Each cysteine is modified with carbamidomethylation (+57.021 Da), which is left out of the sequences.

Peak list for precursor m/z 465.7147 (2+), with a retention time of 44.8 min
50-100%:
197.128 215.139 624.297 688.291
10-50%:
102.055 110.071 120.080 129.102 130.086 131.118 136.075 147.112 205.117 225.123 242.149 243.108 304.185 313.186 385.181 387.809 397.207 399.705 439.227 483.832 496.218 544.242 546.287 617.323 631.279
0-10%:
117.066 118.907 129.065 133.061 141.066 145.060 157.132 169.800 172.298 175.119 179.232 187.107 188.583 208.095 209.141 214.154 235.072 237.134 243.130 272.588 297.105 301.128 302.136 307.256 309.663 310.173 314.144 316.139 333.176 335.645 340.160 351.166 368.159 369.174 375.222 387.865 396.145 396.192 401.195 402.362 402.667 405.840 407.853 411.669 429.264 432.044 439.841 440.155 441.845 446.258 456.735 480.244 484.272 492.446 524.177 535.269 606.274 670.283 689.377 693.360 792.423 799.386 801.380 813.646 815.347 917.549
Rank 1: ELGSM[+15.9949]SYK, 99%
Modifications: oxidation on M5
Molecular formula: C39H63N9O15S
Calculated mass: 929.4164 Da
Bonds covered: 7 of 7
Taxon: Homo sapiens
Neutral mass: 929.415 Da
Assignments: {"688.291": "y6", "624.297": "y6-CH4SO", "215.139": "a2", "129.102": "y1-H2O", "225.123": "b2-H2O", "147.112": "y1", "130.086": "y1-NH3", "397.207": "y3", "544.242": "y4", "102.055": "a1", "631.279": "y5", "136.075": "imm(Y)", "310.173": "y2", "401.195": "y7^2+", "670.283": "y6-H2O", "335.645": "y6-H2O^2+", "480.244": "y4-CH4SO", "316.139": "y5^2+", "801.380": "y7", "369.174": "b4-H2O", "243.130": "b2"}

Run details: The sample comes from Homo sapiens. Digestion of the proteins employed trypsin. MS/MS fragmentation: HCD.